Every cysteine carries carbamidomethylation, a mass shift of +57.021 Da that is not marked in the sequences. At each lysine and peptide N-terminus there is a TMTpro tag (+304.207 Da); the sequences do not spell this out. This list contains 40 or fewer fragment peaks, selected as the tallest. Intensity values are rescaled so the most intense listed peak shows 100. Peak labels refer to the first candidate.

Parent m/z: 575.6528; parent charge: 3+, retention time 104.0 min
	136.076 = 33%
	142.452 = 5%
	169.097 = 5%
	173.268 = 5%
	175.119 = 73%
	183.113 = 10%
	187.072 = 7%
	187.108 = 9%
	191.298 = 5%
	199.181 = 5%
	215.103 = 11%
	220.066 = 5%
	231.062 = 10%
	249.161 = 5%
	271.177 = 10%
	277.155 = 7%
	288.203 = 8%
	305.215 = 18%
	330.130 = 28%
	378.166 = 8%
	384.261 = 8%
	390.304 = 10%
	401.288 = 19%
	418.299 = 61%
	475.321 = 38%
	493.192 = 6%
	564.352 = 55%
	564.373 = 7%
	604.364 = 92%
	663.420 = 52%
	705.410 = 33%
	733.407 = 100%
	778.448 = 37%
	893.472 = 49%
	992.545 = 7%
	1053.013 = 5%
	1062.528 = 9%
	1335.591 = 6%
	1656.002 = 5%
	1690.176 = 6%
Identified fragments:
* 136.08 = immonium Y
* 175.12 = y1
* 187.07 = int GE
* 187.11 = int VD-CO
* 215.10 = int VD
* 231.06 = int DD
* 249.16 = int YL-CO
* 271.18 = y2-NH3
* 277.16 = int YL
* 288.20 = y2
* 305.22 = whole tag
* 330.13 = int VDD
* 378.17 = int DVY
* 384.26 = y3-NH3
* 390.30 = a1
* 401.29 = y3
* 418.30 = b1
* 475.32 = b2
* 493.19 = int DDVY
* 564.35 = y4
* 604.36 = b3
* 663.42 = y5
* 705.41 = a4
* 733.41 = b4
* 778.45 = y6
* 893.47 = y7
* 992.55 = y8
* 1062.53 = b7
ID: LGEEVDDVYLIR
How sure: almost certain
Next best: none
Calculated mass: 1723.9317 Da
Bond coverage: 11 of 11
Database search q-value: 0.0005
Source protein: G-rich sequence factor 1 (Grsf1, A0A8I6G4I5)
Position in protein: 287-298
Organism: Rattus norvegicus

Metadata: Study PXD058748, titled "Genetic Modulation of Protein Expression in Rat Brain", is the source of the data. Origin (species): Rattus norvegicus. The sample: material: whole brain. Digestion was done with trypsin. The peptide ions were fragmented by HCD; the mass spectrometer was Orbitrap Fusion.